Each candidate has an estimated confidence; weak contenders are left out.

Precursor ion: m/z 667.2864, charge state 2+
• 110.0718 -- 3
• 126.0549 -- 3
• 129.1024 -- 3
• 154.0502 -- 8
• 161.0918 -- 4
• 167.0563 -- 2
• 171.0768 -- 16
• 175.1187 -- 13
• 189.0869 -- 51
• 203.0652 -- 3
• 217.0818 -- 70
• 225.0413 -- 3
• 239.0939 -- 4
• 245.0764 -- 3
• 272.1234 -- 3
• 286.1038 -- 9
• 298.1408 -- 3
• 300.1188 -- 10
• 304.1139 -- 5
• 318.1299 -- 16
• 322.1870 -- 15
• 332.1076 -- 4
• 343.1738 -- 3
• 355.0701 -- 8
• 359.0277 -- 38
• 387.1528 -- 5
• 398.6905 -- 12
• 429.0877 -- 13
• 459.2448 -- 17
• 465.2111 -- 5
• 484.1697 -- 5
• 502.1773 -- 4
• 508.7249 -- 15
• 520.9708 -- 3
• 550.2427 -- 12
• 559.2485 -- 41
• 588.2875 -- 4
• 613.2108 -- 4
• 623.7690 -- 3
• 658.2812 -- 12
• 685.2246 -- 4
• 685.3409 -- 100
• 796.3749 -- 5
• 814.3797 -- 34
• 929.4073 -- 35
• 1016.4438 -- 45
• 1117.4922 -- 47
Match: SETSDEPEHFR
Assignment confidence: 99%
Lower-ranked matches: nothing close
Chemical formula: C55H80N16O23; Error: +0.0 ppm; Intensity explained: 83%; Bonds covered: 10 of 10; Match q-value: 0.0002; Neutral mass: 1332.558 Da; Stretches of unproven order: none
Labelled peaks: 175.1187 = y1+; 322.1870 = y2+; 459.2448 = y3+; 588.2875 = y4+; 685.3409 = y5+; 343.1738 = y5++; 814.3797 = y6+; 929.4073 = y7+; 465.2111 = y7++; 1016.4438 = y8+; 508.7249 = y8++; 1117.4922 = y9+; 559.2485 = y9++; 623.7690 = y10++; 217.0818 = b2+; 318.1299 = b3+; 796.3749 = y6-H2O+; 398.6905 = y6-H2O++; 550.2427 = y9-H2O++; 300.1188 = b3-H2O+; 387.1528 = b4-H2O+; 502.1773 = b5-H2O+; 189.0869 = a2+; 658.2812 = precursor-H2O++; 203.0652 = SD internal; 245.0764 = DE internal; 286.1038 = TSD-H2O internal; 304.1139 = TSD internal; 332.1076 = SDE internal; 110.0718 = immonium H

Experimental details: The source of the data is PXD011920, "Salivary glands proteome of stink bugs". Conditions of this sample: material: salivary glands (mature females); extract: soluble protein, trypsin digest. Digestion was done with trypsin. Spectrometer: Q Exactive Plus.